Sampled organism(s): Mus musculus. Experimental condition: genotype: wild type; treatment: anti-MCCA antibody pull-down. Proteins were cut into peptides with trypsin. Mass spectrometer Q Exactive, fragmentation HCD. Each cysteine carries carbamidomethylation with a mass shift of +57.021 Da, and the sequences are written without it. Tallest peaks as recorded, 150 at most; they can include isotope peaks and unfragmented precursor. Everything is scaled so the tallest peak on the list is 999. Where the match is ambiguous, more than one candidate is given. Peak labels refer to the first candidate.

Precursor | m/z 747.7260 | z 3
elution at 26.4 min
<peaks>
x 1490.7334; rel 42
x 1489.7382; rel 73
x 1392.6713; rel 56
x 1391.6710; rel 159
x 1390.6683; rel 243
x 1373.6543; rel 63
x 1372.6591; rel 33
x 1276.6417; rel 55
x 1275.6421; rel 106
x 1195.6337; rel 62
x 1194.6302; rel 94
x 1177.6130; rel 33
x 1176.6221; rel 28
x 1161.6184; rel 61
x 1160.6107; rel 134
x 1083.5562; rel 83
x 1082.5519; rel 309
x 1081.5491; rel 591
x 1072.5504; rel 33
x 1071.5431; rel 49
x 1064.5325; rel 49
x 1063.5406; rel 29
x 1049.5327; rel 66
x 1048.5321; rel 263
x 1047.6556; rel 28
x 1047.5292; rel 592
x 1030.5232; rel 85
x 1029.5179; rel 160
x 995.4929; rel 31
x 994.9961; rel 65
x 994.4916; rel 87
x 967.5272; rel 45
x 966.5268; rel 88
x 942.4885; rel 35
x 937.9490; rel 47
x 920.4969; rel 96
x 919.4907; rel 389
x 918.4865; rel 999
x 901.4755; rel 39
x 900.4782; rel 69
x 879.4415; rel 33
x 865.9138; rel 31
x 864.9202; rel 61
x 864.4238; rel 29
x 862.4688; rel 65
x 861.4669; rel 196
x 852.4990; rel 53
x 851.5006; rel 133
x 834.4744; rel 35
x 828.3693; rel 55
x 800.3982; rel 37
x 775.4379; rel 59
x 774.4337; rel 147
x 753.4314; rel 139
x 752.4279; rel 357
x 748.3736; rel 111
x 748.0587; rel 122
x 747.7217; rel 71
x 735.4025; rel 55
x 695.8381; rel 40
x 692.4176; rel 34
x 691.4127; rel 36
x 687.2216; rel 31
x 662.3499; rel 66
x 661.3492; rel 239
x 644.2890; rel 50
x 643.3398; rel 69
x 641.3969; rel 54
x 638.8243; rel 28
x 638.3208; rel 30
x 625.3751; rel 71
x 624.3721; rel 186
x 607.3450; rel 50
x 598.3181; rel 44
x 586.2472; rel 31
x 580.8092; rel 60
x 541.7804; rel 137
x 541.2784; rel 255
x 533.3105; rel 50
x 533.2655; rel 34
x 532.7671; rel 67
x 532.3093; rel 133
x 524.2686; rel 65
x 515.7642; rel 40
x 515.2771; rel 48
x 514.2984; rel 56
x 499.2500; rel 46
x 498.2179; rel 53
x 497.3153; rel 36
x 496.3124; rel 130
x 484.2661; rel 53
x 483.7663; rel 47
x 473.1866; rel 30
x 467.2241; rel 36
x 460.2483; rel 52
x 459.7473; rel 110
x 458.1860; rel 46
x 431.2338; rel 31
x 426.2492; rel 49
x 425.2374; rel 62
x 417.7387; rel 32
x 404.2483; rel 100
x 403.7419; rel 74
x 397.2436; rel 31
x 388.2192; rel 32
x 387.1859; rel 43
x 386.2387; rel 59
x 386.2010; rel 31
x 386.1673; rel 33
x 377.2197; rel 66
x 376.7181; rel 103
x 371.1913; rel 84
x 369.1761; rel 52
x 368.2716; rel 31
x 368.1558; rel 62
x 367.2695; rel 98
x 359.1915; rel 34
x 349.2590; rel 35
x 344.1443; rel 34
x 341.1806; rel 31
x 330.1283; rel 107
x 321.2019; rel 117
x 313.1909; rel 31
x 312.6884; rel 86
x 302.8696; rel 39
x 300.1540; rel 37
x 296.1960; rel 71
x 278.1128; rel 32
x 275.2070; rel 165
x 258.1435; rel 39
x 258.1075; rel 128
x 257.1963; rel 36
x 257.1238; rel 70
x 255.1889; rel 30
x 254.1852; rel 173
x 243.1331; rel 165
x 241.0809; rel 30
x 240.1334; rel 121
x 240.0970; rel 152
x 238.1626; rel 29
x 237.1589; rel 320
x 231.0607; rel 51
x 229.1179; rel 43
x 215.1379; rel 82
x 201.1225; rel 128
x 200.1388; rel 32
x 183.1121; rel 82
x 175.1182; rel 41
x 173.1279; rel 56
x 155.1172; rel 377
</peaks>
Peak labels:
* 918.4865 = y8
* 1047.5292 = y9
* 1081.5491 = b9
* 919.4907 = y8 isotope
* 752.4279 = b6
* 237.1589 = b2-NH3
* 1082.5519 = b9 isotope
* 1048.5321 = y9 isotope
* 541.2784 = b9(2+)
* 1390.6683 = y12
* 661.3492 = y5
* 861.4669 = y7
* 624.3721 = b5
* 254.1852 = b2
* 243.1331 = int(LE)
* 275.2070 = y2
* 1029.5179 = y9-H2O
* 1391.6710 = y12 isotope
* 240.0970 = int(EQ-H2O)
* 774.4337 = y6
* 753.4314 = b6 isotope
* 541.7804 = b9(2+) isotope
* 1160.6107 = y10
* 532.3093 = y4
* 851.5006 = b7
* 496.3124 = b4
* 201.1225 = int(SL)
* 258.1075 = int(EQ)
* 748.0587 = parent(3+) isotope
* 459.7473 = y8(2+)
* 330.1283 = int(VDD)
* 1275.6421 = y11
* 376.7181 = b6(2+)
* 404.2483 = y3
* 367.2695 = b3
* 920.4969 = y8 2nd isotope
* 1194.6302 = b10
* 966.5268 = b8
* 994.4916 = y17(2+)
* 312.6884 = b5(2+)
* 1030.5232 = y9-H2O isotope
* 371.1913 = int(LEQ)
* 1083.5562 = b9 2nd isotope
* 215.1379 = int(LE-CO)
* 183.1121 = int(SL-H2O)
* 1489.7382 = y13
* 747.7217 = parent(3+)
* 625.3751 = b5 isotope
* 257.1238 = int(QQ)
* 900.4782 = y8-H2O
* 643.3398 = y5-H2O
* 532.7671 = b9-NH3(2+)
* 377.2197 = b6(2+) isotope
* 1049.5327 = y9 2nd isotope
* 662.3499 = y5 isotope
* 994.9961 = y17(2+) isotope
* 524.2686 = y9(2+)
* 862.4688 = y7 isotope
* 368.1558 = int(EQQ-H2O)
* 1195.6337 = b10 isotope
* 1161.6184 = y10 isotope
* 864.9202 = y15-NH3(2+)
* 580.8092 = y10(2+)
* 775.4379 = y6 isotope
* 386.2387 = y3-H2O
* 1392.6713 = y12 2nd isotope
* 514.2984 = y4-H2O
* 173.1279 = int(SL-CO)
* 735.4025 = b6-NH3
* 1276.6417 = y11 isotope
* 484.2661 = b8(2+) isotope
* 852.4990 = b7 isotope
* 460.2483 = y8(2+) isotope
* 231.0607 = int(DD)
* 533.3105 = y4 isotope
* 607.3450 = b5-NH3
* 1064.5325 = b9-NH3
* 426.2492 = b7(2+)
* 515.2771 = y4-NH3
* 937.9490 = y16(2+)
* 483.7663 = b8(2+)
* 499.2500 = int(LEQQ)
* 458.1860 = int(QVDD)
* 967.5272 = b8 isotope
* 229.1179 = int(DL)
* 387.1859 = int(LEGS)
* 1490.7334 = y13 isotope
* 695.8381 = y12(2+)
* 901.4755 = y8-H2O isotope
* 258.1435 = y4-NH3(2+)
* 800.3982 = y14-H2O(2+)
* 300.1540 = int(LEG)
* 497.3153 = b4 isotope
* 257.1963 = y2-H2O
* 349.2590 = b3-H2O
* 834.4744 = b7-NH3
* 344.1443 = int(DDL)
* 533.2655 = b9-NH3(2+) isotope
* 1177.6130 = b10-NH3
* 1372.6591 = y12-H2O
* 386.1673 = int(EQQ)
* 417.7387 = b7-NH3(2+)
* 368.2716 = b3 isotope
* 313.1909 = b5(2+) isotope
* 995.4929 = y17(2+) 2nd isotope
* 431.2338 = y7(2+)
* 386.2010 = int(QEK)
* 255.1889 = b2 isotope
* 473.1866 = int(DDLE)
* 638.3208 = y11(2+)
* 1063.5406 = b9-H2O
* 238.1626 = b2-NH3 isotope
* 864.4238 = y15-H2O(2+)
* 1176.6221 = b10-H2O
* 638.8243 = y11(2+) isotope
Putative IDs:
1. (+26.02)-VKLEQQVDDLEGSLEQEKK	90%
Modified residues: an acetaldehyde adduct on the N-terminus | Theoretical neutral mass: 2240.1536 Da | Precursor mass error: +1.1 ppm | Bonds covered: 16 of 18 | Measured neutral mass: 2240.156 Da | Order taken from the database: V1-K2